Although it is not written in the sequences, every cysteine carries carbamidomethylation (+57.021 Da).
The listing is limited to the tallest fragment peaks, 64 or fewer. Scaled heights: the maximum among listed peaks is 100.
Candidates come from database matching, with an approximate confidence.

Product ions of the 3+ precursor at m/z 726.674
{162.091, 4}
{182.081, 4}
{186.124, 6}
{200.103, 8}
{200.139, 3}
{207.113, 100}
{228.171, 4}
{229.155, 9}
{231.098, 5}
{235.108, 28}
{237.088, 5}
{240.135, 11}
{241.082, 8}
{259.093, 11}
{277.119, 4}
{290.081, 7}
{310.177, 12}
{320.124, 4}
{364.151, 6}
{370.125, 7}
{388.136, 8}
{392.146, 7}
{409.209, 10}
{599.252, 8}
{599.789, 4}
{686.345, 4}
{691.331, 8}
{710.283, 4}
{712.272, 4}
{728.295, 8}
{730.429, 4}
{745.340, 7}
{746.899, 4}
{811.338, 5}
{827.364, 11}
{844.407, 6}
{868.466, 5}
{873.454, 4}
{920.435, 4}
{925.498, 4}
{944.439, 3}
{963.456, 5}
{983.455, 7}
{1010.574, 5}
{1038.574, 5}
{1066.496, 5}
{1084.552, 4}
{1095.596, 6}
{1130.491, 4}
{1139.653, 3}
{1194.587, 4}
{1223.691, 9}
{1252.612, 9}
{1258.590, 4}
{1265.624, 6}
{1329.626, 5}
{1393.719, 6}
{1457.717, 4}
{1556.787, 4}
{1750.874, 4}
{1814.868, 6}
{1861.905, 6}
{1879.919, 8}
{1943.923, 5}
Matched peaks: 182.081: y1, 310.177: y2, 599.252: y4, 728.295: y5, 827.364: y6, 983.455: y8, 1130.491: y9, 1258.590: y10, 1329.626: y11, 1457.717: y12, 1556.787: y13, 1814.868: y15, 1943.923: y16, 235.108: b2, 364.151: b3, 920.435: b8, 710.283: y5-18, 1066.496: y9-64, 1194.587: y10-64, 1265.624: y11-64, 1393.719: y12-64, 1750.874: y15-64, 1879.919: y16-64, 963.456: y16-18^2+, 207.113: a2, 200.139: int KA, 228.171: int VK, 231.098: int EE-28, 241.082: int EE-18, 259.093: int EE, 277.119: int FE, 290.081: int EC, 370.125: int EEE-18, 388.136: int EEE
Sequences that fit:
1. SFEEEVKAKM[+15.9949]GVVECEKY, probability 99%
Calculated monoisotopic mass: 2177.0021 Da | Cleavages seen: 13 of 17 | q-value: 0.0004 | Protein match: Peptidase M24 domain-containing protein (CELE_W08E12.7, Q9N5B3) | Residues: 293-310 | Measured neutral mass: 2177.000 Da | Cleavage: one end was not made by the enzyme

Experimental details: Species: Caenorhabditis elegans. The sample: strain: syp-4::ha(ie29); gfp::cosa-1(meIs8); genotype: HA-tagged SYP-4, GFP-tagged COSA-1; material: meiotic nuclei from germline; time: young adult (48 hours after L1); medium: peptone-enriched nematode growth medium with E. coli OP50; treatment: bait: anti-HA antibody (SYP-4::HA); extract: anti-HA immunoprecipitation, in-gel digestion. The peptides come from proteins digested with chymotrypsin.